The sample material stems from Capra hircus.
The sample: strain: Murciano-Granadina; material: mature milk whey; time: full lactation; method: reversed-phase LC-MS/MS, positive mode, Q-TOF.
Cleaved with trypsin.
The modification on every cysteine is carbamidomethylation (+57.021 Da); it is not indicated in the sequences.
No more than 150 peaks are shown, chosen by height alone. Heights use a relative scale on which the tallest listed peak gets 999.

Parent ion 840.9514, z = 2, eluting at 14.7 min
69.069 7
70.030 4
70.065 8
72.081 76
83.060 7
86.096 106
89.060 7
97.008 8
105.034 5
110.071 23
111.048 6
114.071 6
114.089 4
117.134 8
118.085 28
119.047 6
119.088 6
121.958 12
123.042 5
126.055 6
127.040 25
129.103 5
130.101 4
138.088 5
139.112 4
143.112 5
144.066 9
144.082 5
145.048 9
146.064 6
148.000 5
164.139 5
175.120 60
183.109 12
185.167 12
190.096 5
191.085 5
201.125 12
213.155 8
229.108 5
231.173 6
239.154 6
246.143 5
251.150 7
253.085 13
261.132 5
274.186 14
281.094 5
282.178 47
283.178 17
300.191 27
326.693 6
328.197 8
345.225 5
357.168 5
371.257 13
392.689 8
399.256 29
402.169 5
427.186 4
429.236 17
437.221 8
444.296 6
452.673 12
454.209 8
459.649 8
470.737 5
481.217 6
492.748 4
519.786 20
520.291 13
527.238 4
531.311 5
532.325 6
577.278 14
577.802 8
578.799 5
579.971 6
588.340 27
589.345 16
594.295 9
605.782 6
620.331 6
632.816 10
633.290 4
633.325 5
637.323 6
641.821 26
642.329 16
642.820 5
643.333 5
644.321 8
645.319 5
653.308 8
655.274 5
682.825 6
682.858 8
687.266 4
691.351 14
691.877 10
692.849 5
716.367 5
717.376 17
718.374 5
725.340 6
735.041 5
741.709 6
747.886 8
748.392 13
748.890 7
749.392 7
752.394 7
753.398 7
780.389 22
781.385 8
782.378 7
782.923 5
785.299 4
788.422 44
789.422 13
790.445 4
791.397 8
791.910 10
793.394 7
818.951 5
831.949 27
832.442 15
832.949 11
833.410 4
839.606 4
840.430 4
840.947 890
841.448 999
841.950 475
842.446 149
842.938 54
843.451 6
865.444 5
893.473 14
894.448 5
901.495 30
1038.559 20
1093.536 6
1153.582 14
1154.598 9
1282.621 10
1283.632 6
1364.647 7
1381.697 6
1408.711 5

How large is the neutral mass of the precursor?
Mass (neutral) 1679.888 Da, computed as (m/z − 1.00728) × 2.

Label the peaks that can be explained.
[(175.12, "y1 +R"), (274.19, "y2 +V"), (345.23, "y3 +A"), (444.30, "y4 +V"), (531.31, "y5 +S"), (588.34, "y6 +G"), (717.38, "y7 +E"), (788.42, "y8 +A"), (901.50, "y9 +I"), (1038.56, "y10 +H"), (519.79, "y10²⁺"), (1153.58, "y11 +D"), (1282.62, "y12 +E"), (641.82, "y12²⁺"), (1381.70, "y13 +V"), (691.35, "y13²⁺"), (747.89, "y14²⁺ +L"), (791.40, "y15²⁺ +S"), (300.19, "b3 +VSL"), (399.26, "b4 +V"), (780.39, "b7 +EDH"), (893.47, "b8 +I"), (1093.54, "b10 +AE"), (328.20, "y3-NH3"), (632.82, "y12-H2O²⁺"), (1364.65, "y13-NH3"), (682.83, "y13-NH3²⁺"), (282.18, "b3-H2O"), (831.95, "prec-H2O²⁺"), (840.95, "prec²⁺"), (251.15, "internal-HI"), (72.08, "imm(V)"), (86.10, "imm(L/I)"), (110.07, "imm(H)"), (520.29, "y10²⁺ M+1"), (589.35, "y6 M+1"), (718.37, "y7 M+1"), (748.39, "y14²⁺ M+1"), (748.89, "y14²⁺ M+2"), (749.39, "y14²⁺ M+3"), (789.42, "y8 M+1"), (841.45, "prec²⁺ M+1"), (841.95, "prec²⁺ M+2"), (842.45, "prec²⁺ M+3"), (1283.63, "y12 M+1")]

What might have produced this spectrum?
  VSLVEDHIAEGSVAVR 99%

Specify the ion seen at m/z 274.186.
m/z 274.186 is identified as y2, representing the last 2 residues (VR), charge 1+.

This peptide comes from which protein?
Butyrophilin subfamily 1 member A1 (BTN1A1, A0A452FN55), residues 95 to 110 (shared; other genes: 2).

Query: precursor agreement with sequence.
The calculated m/z comes out at 840.9494, for an error of +2.4 ppm.

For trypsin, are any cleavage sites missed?
None were missed.